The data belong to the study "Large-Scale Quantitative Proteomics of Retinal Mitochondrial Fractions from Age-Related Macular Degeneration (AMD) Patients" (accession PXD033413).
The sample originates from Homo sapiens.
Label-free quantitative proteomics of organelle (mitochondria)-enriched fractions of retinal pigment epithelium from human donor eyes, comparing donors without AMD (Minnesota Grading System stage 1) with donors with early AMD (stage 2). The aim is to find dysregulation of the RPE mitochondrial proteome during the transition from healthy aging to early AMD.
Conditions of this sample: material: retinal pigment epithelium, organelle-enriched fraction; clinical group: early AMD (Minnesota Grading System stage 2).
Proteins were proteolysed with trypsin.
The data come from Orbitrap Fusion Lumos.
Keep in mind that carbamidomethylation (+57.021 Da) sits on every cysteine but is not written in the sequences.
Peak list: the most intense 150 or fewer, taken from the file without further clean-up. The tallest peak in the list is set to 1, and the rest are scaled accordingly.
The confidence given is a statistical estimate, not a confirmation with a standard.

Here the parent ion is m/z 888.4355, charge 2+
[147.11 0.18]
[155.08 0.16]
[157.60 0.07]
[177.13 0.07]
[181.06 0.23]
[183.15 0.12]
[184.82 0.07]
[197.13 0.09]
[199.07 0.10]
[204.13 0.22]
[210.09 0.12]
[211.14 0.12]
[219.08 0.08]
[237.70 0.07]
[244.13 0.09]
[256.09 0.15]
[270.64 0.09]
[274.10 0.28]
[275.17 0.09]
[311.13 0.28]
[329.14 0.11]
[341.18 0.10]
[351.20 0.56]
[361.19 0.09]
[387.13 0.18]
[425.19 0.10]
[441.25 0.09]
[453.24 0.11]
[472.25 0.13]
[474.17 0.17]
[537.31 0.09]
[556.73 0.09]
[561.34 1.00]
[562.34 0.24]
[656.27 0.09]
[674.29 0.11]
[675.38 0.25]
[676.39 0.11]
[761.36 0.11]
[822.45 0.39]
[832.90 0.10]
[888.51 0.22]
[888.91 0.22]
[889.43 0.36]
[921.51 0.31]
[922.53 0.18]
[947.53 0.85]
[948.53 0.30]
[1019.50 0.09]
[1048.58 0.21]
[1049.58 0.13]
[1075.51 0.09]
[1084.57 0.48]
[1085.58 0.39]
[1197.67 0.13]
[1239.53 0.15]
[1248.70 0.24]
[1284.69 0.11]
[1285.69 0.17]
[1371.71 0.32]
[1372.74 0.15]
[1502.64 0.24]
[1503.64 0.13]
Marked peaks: y1+ +K = 147.11; y2+ +G = 204.13; y3+ +F = 351.20; y5+ +PI = 561.34; y6+ +N = 675.38; y7+ +F = 822.45; y8+ +V = 921.51; y9+ +Y = 1084.57; y10+ +L = 1197.67; y11+ +S = 1284.69; y12+ +S = 1371.71; b3+ +ESG = 274.10; b2-H2O+ = 199.07; b3-H2O+ = 256.09; b4-H2O+ = 387.13; b5-H2O+ = 474.17; b7-H2O+ = 674.29; internal PI-CO = 183.15; internal PI = 211.14; internal MS = 219.08; internal FNPI = 472.25; y5+ iso1 = 562.34; y9+ iso1 = 1085.58; y11+ iso1 = 1285.69
Candidates, best first:
1. ESGMSSLYVFNPIFGK | secure, 99%
PTMs: none
Chemical formula: C82H122N18O24S
Calculated mass: 1774.8600 Da
Mass error: -2.0 ppm
Matched intensity: 50%
Backbone bonds with an ion: 12 of 15
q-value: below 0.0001
Source protein: ER membrane protein complex subunit 1 (EMC1, Q8N766)
Species: Homo sapiens